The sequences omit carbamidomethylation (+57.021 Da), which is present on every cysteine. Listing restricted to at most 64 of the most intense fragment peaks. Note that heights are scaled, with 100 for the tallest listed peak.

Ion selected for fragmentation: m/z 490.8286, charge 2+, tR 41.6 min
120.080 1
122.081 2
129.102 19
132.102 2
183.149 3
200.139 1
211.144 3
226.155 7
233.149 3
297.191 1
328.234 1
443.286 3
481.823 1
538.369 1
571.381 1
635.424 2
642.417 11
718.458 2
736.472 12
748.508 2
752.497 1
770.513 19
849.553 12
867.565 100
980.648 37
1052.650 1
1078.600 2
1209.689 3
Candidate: IPKAKPLTL
Reliability: 0.99
Mods: none
Elemental formula: C47H85N11O11
Error: -0.4 ppm
Cleavages seen: 8 of 8
Protein: Stearoyl-CoA desaturase 5 (SCD5, Q86SK9)
Protein's organism: Homo sapiens
Measured neutral mass: 979.643 Da
Residues the ladder does not order: none
Annotated peaks: 132.102: y1, 183.149: a2, 200.139: internal KA, 211.144: b2, 226.155: internal PK, 233.149: y2, 297.191: internal PKA, 328.234: internal KAK, 443.286: y4, 481.823: p-H2O^2+, 538.369: b5, 571.381: y5, 635.424: b6, 642.417: y6, 748.508: b7, 752.497: y7-H2O, 770.513: y7, 849.553: b8, 867.565: y8, 980.648: p

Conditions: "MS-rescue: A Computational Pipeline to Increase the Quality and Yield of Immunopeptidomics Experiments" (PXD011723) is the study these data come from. Sample origin: Homo sapiens. No protease digestion was performed before the peptides were measured. The instrument in this experiment was Orbitrap Fusion Lumos.